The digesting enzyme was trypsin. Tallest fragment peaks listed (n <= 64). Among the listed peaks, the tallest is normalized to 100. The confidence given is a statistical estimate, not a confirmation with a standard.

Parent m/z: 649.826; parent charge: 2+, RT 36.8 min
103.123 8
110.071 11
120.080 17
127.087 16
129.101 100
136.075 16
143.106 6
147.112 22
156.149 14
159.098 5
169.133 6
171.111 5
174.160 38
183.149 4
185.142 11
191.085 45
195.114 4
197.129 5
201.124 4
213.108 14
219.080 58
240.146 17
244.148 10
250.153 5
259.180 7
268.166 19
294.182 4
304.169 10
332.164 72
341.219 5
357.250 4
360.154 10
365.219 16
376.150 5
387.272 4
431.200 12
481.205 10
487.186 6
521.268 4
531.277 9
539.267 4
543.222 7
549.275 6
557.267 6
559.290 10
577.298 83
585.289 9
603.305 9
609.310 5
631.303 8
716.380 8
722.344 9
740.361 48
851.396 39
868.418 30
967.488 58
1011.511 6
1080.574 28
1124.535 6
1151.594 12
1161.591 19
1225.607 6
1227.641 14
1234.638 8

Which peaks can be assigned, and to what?
120.08 immonium F, 129.10 y(1)-H2O, 136.08 immonium Y, 147.11 y(1), 191.09 a(2), 201.12 y(2)-NH3, 219.08 b(2), 268.17 b(3)-CH4SO, 304.17 a(3), 332.16 b(3), 341.22 internal-LVQ, 360.15 internal-PDF, 365.22 y(3), 376.15 internal-YPD, 559.29 b(5), 577.30 y(5), 740.36 y(6), 851.40 y(7)-NH3, 868.42 y(7), 967.49 y(8), 1080.57 y(9)

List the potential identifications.
M[+15.9949]ALVQYPDFAK
Est. probability: 99%

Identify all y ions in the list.
y1, y3, y5, y6, y7, y8 and y9.

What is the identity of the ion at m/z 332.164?
m/z 332.164 is assigned as b(3), that is, the first 3 residues (MAL), charge 1+.